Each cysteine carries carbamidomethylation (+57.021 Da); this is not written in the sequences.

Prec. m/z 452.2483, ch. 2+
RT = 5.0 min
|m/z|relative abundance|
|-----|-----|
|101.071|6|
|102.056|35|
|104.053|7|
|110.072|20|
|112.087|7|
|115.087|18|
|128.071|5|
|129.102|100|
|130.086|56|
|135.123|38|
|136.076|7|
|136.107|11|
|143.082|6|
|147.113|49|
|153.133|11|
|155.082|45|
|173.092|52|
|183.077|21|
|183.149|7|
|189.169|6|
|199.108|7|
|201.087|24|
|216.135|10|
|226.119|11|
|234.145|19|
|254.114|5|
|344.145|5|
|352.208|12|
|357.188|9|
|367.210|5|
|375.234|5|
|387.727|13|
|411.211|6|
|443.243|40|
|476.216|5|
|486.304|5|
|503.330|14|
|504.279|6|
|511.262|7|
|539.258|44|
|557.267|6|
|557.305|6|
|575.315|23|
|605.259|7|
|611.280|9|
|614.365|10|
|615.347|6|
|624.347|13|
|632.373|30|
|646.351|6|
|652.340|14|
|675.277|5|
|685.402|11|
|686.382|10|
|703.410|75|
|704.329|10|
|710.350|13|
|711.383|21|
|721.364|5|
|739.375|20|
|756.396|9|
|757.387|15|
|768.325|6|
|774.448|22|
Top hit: EAAERLSK [99%]
Theoretical neutral mass: 902.4821 Da; Intensity explained: 68%; Backbone bonds with an ion: 7 of 7; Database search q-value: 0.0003; Organism: Mus musculus; Precursor neutral mass: 902.482 Da; Order not fixed by the main ion series: none
Assignments: 102.06: a1, 112.09: immonium R-17, 115.09: internal AA-28, 129.10: y1-18, 130.09: y1-17, 143.08: internal AA, 147.11: y1, 173.09: a2, 183.08: b2-18, 201.09: b2, 216.14: y2-18, 234.15: y2, 254.11: b3-18, 352.21: y6^2+, 357.19: internal AER, 387.73: y7^2+, 443.24: parent-18^2+, 486.30: y4-17, 503.33: y4, 539.26: b5-18, 557.27: b5, 614.37: y5-18, 615.35: y5-17, 632.37: y5, 652.34: b6-18, 685.40: y6-18, 686.38: y6-17, 703.41: y6, 739.38: b7-18, 757.39: b7, 774.45: y7

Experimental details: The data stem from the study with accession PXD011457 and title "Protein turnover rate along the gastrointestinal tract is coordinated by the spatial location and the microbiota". This one is from Mus musculus. The sample: treatment: germ-free. Protease: trypsin. The technique used to fragment the peptides was HCD.